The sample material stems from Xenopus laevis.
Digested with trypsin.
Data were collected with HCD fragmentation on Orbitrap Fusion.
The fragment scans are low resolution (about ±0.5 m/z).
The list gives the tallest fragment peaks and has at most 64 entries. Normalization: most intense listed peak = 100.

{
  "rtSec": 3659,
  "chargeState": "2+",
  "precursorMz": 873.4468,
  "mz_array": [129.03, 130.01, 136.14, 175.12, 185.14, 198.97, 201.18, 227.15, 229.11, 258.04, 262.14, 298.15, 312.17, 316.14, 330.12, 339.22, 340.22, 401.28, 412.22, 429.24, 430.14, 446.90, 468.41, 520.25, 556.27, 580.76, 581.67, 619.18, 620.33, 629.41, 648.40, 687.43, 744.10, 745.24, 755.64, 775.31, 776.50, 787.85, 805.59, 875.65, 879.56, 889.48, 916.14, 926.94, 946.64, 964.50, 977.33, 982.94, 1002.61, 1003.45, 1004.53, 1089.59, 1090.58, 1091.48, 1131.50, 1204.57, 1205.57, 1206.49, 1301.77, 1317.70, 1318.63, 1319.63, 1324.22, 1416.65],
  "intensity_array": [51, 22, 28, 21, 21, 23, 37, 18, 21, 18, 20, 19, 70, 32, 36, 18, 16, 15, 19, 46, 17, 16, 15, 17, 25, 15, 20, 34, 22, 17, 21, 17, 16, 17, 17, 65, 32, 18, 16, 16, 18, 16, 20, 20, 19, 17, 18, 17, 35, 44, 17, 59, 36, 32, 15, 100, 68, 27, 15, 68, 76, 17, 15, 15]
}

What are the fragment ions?
175.12 y1 +R, 262.14 y2 +S, 520.25 y4 +EE, 619.18 y5 +V, 775.31 y7 +GV, 1002.61 y10 +GGI, 1089.59 y11 +S, 1204.57 y12 +D, 1317.70 y13 +L, 1416.65 y14 +V, 201.18 b2 +IS, 330.12 b3 +E, 429.24 b4 +V, 312.17 b3-H2O, 412.22 b4-NH3, 401.28 a4, 629.41 a6, 430.14 b4 isotope, 776.50 y7 isotope, 1090.58 y11 isotope, 1205.57 y12 isotope

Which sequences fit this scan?
ISEVLDSGGIGVVEESR - 0.99